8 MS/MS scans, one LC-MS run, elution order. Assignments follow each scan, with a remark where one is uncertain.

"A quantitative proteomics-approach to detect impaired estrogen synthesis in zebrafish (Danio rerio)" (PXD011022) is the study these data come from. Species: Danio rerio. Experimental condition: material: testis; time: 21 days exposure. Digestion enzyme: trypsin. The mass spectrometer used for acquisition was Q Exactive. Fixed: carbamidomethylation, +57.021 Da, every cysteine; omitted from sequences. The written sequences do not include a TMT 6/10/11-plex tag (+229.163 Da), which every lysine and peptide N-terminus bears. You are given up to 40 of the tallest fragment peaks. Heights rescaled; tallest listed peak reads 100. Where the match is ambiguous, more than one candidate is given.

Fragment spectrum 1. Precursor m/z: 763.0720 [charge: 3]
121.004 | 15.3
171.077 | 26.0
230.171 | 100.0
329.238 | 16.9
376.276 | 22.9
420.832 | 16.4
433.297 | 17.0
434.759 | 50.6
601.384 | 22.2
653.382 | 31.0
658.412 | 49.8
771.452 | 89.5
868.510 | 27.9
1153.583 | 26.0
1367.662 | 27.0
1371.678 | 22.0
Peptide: VGPP[+15.9949]GPSGNSGPP[+15.9949]GPP[+15.9949]GPAGK (doubtful)
Measured neutral mass: 2286.194 Da
Matched peaks: 230.17 tag ion | 771.45 y6 | 434.76 y7++ | 658.41 y5 | 653.38 b5 | 868.51 y7 | 171.08 internal-P[+15.9949]G | 376.28 y1 | 601.38 y4 | 433.30 y2 | 329.24 b1

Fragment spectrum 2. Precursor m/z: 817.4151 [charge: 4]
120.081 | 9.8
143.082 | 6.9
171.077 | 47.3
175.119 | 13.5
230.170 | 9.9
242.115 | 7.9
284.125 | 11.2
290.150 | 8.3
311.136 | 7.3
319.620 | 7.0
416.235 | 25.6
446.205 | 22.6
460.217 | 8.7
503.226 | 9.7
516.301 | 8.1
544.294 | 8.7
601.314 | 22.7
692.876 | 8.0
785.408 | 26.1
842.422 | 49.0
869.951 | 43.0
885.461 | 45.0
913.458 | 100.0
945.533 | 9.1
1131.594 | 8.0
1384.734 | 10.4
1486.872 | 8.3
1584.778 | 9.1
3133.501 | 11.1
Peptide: GEQGPSGAP[+15.9949]GFQGLP[+15.9949]GP[+15.9949]AGPVGEAGKP[+15.9949]GDR (doubtful)
Measured neutral mass: 3265.631 Da
Matched peaks: 913.46 b8 | 842.42 b7 | 171.08 internal-P[+15.9949]G | 885.46 a8 | 869.95 y16++ | 416.24 b2 | 601.31 b4 | 446.21 internal-P[+15.9949]GFQ | 175.12 y1 | 284.13 internal-P[+15.9949]GP[+15.9949] | 1384.73 y12 | 230.17 tag ion | 120.08 immonium F | 503.23 internal-P[+15.9949]GFQG | 945.53 y7 | 544.29 b3 | 460.22 y4 | 516.30 a3 | 1131.59 y9 | 692.88 y12++ | 242.12 internal-GPS | 143.08 internal-P[+15.9949]G-CO

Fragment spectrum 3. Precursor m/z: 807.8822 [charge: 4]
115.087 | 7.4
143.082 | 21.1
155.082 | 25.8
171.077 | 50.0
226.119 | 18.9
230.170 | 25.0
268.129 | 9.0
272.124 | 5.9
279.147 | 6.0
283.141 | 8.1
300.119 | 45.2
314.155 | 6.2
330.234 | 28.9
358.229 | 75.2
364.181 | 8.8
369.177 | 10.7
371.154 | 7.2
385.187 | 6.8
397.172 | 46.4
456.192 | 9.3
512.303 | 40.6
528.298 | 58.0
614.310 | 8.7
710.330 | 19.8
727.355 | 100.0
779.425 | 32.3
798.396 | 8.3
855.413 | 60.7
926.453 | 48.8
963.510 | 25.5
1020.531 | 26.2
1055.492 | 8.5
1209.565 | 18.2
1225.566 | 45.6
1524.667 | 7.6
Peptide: GAP[+15.9949]GPPGPSGPQGFTGPP[+15.9949]GEP[+15.9949]GEAGAP[+15.9949]GPMGPR (doubtful); GAPGPP[+15.9949]GPSGPQGFTGPP[+15.9949]GEP[+15.9949]GEAGAP[+15.9949]GPMGPR (doubtful)
Too few site-determining ions to place the modification firmly.
Measured neutral mass: 3227.500 Da
Matched peaks, taking the likeliest candidate: 727.36 y7 | 358.23 b2 | 855.41 y9 | 528.30 b4 | 171.08 internal-P[+15.9949]G | 926.45 y10 | 397.17 internal-PP[+15.9949]GE | 1225.57 y13 | 300.12 internal-P[+15.9949]GE | 779.43 b7 | 330.23 a2 | 1020.53 b10 | 155.08 internal-GP | 963.51 b9 | 230.17 tag ion | 143.08 internal-P[+15.9949]G-CO | 710.33 y7-NH3 | 226.12 internal-PQ | 369.18 internal-TGPP[+15.9949] | 456.19 internal-P[+15.9949]GPMG | 268.13 internal-P[+15.9949]GP | 364.18 y7++ | 614.31 y6 | 1055.49 y11 | 798.40 y8 | 283.14 internal-GPQ | 1524.67 y16 | 371.15 internal-P[+15.9949]GEA | 279.15 y5++

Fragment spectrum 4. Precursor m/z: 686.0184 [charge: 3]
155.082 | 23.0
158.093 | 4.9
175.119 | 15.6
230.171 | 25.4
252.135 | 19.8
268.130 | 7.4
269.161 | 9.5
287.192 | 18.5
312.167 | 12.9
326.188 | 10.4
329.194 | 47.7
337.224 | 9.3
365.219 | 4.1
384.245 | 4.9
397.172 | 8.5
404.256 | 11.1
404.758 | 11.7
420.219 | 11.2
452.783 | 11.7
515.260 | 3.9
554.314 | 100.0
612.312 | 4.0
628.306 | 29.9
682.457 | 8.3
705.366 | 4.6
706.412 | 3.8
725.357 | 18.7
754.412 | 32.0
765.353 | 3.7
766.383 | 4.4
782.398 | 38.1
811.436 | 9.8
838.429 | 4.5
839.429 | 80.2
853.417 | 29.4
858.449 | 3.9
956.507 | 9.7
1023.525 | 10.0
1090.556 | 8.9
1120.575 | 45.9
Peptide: GPP[+15.9949]GPMGPPGLAGPP[+15.9949]GEPGR (leaning)
Measured neutral mass: 2055.033 Da
Matched peaks: 554.31 b4 | 839.43 b7 | 329.19 y3 | 1120.58 y12 | 628.31 y6 | 853.42 y9 | 230.17 tag ion | 155.08 internal-GP | 252.14 internal-GPP | 725.36 y7 | 287.19 b1 | 175.12 y1 | 312.17 y3-NH3 | 1023.53 y11 | 811.44 a7 | 1090.56 b10 | 397.17 internal-PP[+15.9949]GE | 268.13 internal-PP[+15.9949]G | 384.25 b2 | 158.09 y1-NH3 | 365.22 internal-PPGL | 515.26 y5 | 765.35 y8-NH3

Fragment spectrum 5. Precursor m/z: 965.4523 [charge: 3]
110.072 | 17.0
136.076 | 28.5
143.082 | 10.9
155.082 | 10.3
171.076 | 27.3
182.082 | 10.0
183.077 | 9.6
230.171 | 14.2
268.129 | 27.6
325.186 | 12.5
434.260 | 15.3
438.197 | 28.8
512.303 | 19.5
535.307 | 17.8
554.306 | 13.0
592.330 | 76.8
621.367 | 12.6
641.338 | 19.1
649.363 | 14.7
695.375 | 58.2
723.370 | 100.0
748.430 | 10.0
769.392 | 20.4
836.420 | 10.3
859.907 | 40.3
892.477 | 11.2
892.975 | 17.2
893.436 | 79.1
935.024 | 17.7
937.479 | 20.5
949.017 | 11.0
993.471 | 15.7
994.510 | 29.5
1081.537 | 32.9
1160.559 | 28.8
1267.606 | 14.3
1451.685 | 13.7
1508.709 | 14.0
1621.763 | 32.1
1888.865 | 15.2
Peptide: GFTGMP[+15.9949]GPP[+15.9949]GP[+15.9949]P[+15.9949]GPSGESGPAGASGPAGPR (tentative); GFTGMP[+15.9949]GP[+15.9949]P[+15.9949]GPP[+15.9949]GPSGESGPAGASGPAGPR (doubtful)
Too few site-determining ions to place the modification firmly.
Measured neutral mass: 2893.335 Da
Matched peaks, taking the likeliest candidate: 723.37 b5 | 893.44 b7 | 592.33 b4 | 695.38 a5 | 1081.54 y13 | 1621.76 y19 | 994.51 y12 | 1160.56 b10 | 438.20 internal-P[+15.9949]GPP[+15.9949]G | 268.13 internal-P[+15.9949]GP | 171.08 internal-P[+15.9949]G | 937.48 y11 | 769.39 y9 | 641.34 y7 | 535.31 b3 | 434.26 b2 | 1267.61 y15 | 230.17 tag ion | 1508.71 y18 | 1451.69 y17 | 554.31 y6 | 143.08 internal-P[+15.9949]G-CO | 836.42 b6 | 155.08 internal-GP

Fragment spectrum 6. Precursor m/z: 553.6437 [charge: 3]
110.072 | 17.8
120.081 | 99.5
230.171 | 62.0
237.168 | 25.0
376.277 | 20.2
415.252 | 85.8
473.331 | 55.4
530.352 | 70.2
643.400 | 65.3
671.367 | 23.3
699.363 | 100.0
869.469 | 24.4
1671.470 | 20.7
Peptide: GQP[+15.9949]GNIGFP[+15.9949]GPK (leaning)
Measured neutral mass: 1657.909 Da
Matched peaks: 699.36 b5 | 120.08 immonium F | 415.25 b2 | 530.35 y3 | 643.40 y4 | 230.17 tag ion | 473.33 y2 | 237.17 y2++ | 869.47 b7 | 671.37 a5 | 376.28 y1

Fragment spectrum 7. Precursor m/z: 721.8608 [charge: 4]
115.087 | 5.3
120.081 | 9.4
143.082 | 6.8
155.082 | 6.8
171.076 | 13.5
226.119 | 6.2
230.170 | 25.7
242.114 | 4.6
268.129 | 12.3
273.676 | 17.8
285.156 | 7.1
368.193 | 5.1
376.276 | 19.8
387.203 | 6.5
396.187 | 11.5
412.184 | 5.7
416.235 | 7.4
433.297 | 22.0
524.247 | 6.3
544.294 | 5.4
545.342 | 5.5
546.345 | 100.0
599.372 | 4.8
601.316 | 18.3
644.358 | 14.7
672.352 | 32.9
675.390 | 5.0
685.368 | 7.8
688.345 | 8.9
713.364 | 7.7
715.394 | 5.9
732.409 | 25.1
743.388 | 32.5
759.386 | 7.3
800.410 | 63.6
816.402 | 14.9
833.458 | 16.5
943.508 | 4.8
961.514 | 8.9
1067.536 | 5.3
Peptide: GEQGAAGPP[+15.9949]GFQGLP[+15.9949]GP[+15.9949]QGATGEP[+15.9949]GK (tentative); GEQGAAGP[+15.9949]P[+15.9949]GFQGLP[+15.9949]GPQGATGEP[+15.9949]GK (doubtful)
Too few site-determining ions to place the modification firmly.
Measured neutral mass: 2883.414 Da
Matched peaks, taking the likeliest candidate: 546.35 y3 | 800.41 b7 | 672.35 b5 | 743.39 b6 | 230.17 tag ion | 732.41 y5 | 433.30 y2 | 376.28 y1 | 601.32 b4 | 273.68 y3++ | 833.46 y6 | 644.36 a5 | 171.08 internal-P[+15.9949]G | 268.13 internal-GPP[+15.9949] | 120.08 immonium F | 961.51 y8 | 416.24 b2 | 143.08 internal-AA | 155.08 internal-GP | 226.12 internal-AGP | 715.39 a6 | 412.18 internal-P[+15.9949]GP[+15.9949]Q | 544.29 b3 | 1067.54 b10 | 115.09 internal-AA-CO | 675.39 y4 | 943.51 y8-H2O | 242.11 internal-P[+15.9949]Q

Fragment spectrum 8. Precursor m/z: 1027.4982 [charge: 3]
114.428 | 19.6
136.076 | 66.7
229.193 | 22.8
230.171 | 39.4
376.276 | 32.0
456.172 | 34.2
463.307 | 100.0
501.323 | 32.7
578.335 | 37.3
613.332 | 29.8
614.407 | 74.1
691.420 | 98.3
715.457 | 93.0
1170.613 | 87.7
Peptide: LGTITPDGADVYSYDEDDMVLDSK as its M+3 isotope (fairly confident)
Theoretical neutral mass: 3076.4840 Da
Measured neutral mass: 3079.473 Da (M+3 peak)
Residues whose order the peaks leave open: L1-T3, P6-D10, V11-V20
Matched peaks: 463.31 y2 | 691.42 y4 | 715.46 b5 | 1170.61 b10 | 614.41 b4 | 136.08 immonium Y | 230.17 tag ion | 578.34 y3 | 456.17 internal-PDGAD | 501.32 b3 | 376.28 y1